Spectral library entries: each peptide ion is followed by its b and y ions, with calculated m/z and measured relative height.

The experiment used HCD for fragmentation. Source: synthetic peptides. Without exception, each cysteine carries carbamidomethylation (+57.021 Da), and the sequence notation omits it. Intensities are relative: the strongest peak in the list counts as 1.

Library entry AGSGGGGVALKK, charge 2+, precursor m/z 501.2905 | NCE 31
129.066 0.24 b2+; 147.113 0.32 y1+; 216.098 0.16 b3+;
273.119 0.04 b4+; 275.208 0.25 y2+; 330.141 0.03 b5+;
365.235 0.13 y8++; 388.292 0.11 y3+; 393.745 0.39 y9++;
437.261 1.00 y10++; 459.329 0.24 y4+; 465.772 0.68 y11++;
543.252 0.06 b8+; 558.397 0.05 y5+; 615.419 0.05 y6+;
672.440 0.21 y7+; 727.373 0.05 b10+; 729.462 0.40 y8+;
786.483 0.38 y9+; 855.468 0.04 b11+; 873.515 0.19 y10+;
930.537 0.12 y11+

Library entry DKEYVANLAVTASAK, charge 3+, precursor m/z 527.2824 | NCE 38
147.113 1.00 y1+; 218.150 0.21 y2+; 244.129 0.15 b2+;
305.182 0.30 y3+; 373.172 0.09 b3+; 376.219 0.23 y4+;
477.267 0.50 y5+; 536.235 0.13 b4+; 576.335 0.48 y6+;
635.304 0.16 b5+; 647.372 0.47 y7+; 668.859 0.11 y13++;
706.341 0.12 b6+; 732.906 0.34 y14++; 820.384 0.15 b7+;
874.499 0.05 y9+; 933.468 0.03 b8+

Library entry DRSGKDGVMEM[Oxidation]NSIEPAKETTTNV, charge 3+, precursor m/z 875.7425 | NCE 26
232.129 0.17 y2+; 272.135 0.08 b2+; 333.177 0.16 y3+;
538.245 0.10 b10++; 659.311 0.13 b6+; 668.785 0.21 b12++;
712.301 0.39 b13++; 768.843 0.26 b14++; 792.410 0.10 y7+;
815.401 0.14 b8+; 833.364 1.00 b15++; 917.409 0.25 b17++;
960.500 0.58 y9+; 981.456 0.15 b18++; 1045.978 0.09 b19++;
1089.542 0.27 y10+; 1096.502 0.12 b20++; 1202.626 0.12 y11+

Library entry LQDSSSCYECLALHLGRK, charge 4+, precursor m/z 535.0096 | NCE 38
147.113 0.20 y1+; 242.150 0.49 b2+; 305.693 0.25 y5++;
357.177 0.28 b3+; 360.235 0.47 y3+; 362.235 0.14 y6++;
397.753 0.13 y7++; 444.209 0.17 b4+; 454.295 0.20 y8++;
473.319 0.67 y4+; 531.241 0.05 b5+; 534.311 0.46 y9++;
598.832 0.38 y10++; 610.378 1.00 y5+; 680.364 0.18 y11++;
723.462 0.58 y6+; 794.500 0.77 y7+; 907.584 0.28 y8+;
1067.614 0.22 y9+; 1196.657 0.05 y10+

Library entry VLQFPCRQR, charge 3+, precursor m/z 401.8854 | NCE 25
175.119 0.01 y1+; 213.160 0.06 b2+; 230.143 0.01 y3++;
303.178 0.01 y2+; 310.158 0.01 y4++; 341.218 0.01 b3+;
358.685 0.06 y5++; 432.219 0.19 y6++; 451.239 0.01 b7++;
459.279 0.01 y3+; 496.248 1.00 y7++; 552.790 0.56 y8++;
716.362 0.01 y5+

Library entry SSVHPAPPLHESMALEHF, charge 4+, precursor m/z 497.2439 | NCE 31
166.086 0.03 y1+; 175.071 0.11 b2+; 254.629 0.01 b5++;
273.140 0.02 y4++; 290.148 0.05 b6++; 303.145 0.34 y2+;
338.674 0.04 b7++; 341.851 0.01 b10+++; 387.201 0.02 b8++;
411.199 0.14 b4+; 413.875 0.03 b12+++; 432.188 0.10 y3+;
443.743 0.01 b9++; 469.896 0.04 y12+++; 508.251 0.05 b5+;
512.272 0.03 b10++; 525.926 0.04 y14+++; 545.272 0.10 y4+;
550.745 0.11 y9++; 571.612 0.12 y15+++; 576.793 0.09 b11++;
579.289 0.16 b6+; 604.635 0.01 y16+++; 607.287 0.02 y10++;
616.309 0.10 y5+; 620.309 0.16 b12++; 633.645 0.08 y17+++;
655.814 0.16 y11++; 676.341 0.02 b7+; 685.830 0.03 b13++;
704.340 1.00 y12++; 721.348 0.07 b14++; 739.858 0.07 y13++;
747.349 0.04 y6+; 777.890 0.01 b15++; 788.385 0.29 y14++;
834.381 0.12 y7+; 886.478 0.03 b9+; 963.424 0.11 y8+;
1100.483 0.06 y9+; 1213.567 0.01 y10+; 1310.620 0.04 y11+

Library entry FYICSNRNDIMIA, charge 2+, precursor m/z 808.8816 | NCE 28
203.139 0.30 y2+; 311.139 0.48 b2+; 334.180 0.08 y3+;
424.223 0.13 b3+; 528.240 0.11 b8++; 585.753 1.00 b9++;
642.296 0.18 b10++; 1033.510 0.08 y9+; 1170.500 0.73 b9+;
1193.540 0.31 y10+; 1283.584 0.53 b10+; 1306.624 0.18 y11+;
1414.624 0.57 b11+

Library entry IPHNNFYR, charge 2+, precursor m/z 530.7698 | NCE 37
175.119 0.16 y1+; 211.144 0.04 b2+; 338.182 0.04 y2+;
348.203 0.02 b3+; 425.701 0.99 y6++; 474.228 0.30 y7++;
485.251 0.06 y3+; 599.294 0.23 y4+; 713.337 1.00 y5+;
850.395 0.42 y6+; 947.448 0.13 y7+

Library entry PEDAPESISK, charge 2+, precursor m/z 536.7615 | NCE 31
147.113 0.72 y1+; 227.103 0.83 b2+; 234.145 0.43 y2+;
342.130 0.45 b3+; 347.229 0.07 y3+; 413.167 0.31 b4+;
434.261 0.15 y4+; 488.235 0.09 y9++; 660.356 0.76 y6+;
726.294 0.11 b7+; 731.393 0.49 y7+; 846.420 1.00 y8+;
975.463 0.58 y9+

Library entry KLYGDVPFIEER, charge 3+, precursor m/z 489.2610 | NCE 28
175.119 0.12 y1+; 242.186 0.02 b2+; 273.648 0.06 y4++;
304.162 0.16 y2+; 387.213 0.09 b7++; 395.708 1.00 y6++;
433.204 0.39 y3+; 445.243 0.01 y7++; 546.288 0.69 y4+;
577.298 0.46 b5+; 676.366 0.96 b6+; 693.357 0.60 y5+;
790.409 0.41 y6+; 920.488 0.20 b8+

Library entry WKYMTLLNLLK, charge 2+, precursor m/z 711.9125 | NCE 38
147.113 0.57 y1+; 260.197 0.55 y2+; 315.182 0.62 b2+;
373.281 0.38 y3+; 478.245 0.75 b3+; 487.324 0.72 y4+;
600.408 0.52 y5+; 609.285 0.05 b4+; 618.873 0.14 y10++;
710.333 0.02 b5+; 713.492 0.27 y6+; 814.540 0.50 y7+;
823.417 0.07 b6+; 936.501 0.06 b7+; 945.580 0.70 y8+;
1050.544 0.08 b8+; 1108.643 1.00 y9+; 1163.628 0.02 b9+;
1236.738 0.09 y10+

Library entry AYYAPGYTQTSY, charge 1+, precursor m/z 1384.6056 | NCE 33
182.081 0.06 y1+; 235.108 0.44 b2+; 269.113 0.08 y2+;
370.161 0.07 y3+; 398.171 0.62 b3+; 469.208 0.10 b4+;
498.219 0.08 y4+; 623.282 0.09 b6+; 916.405 1.00 y8+;
987.442 0.10 y9+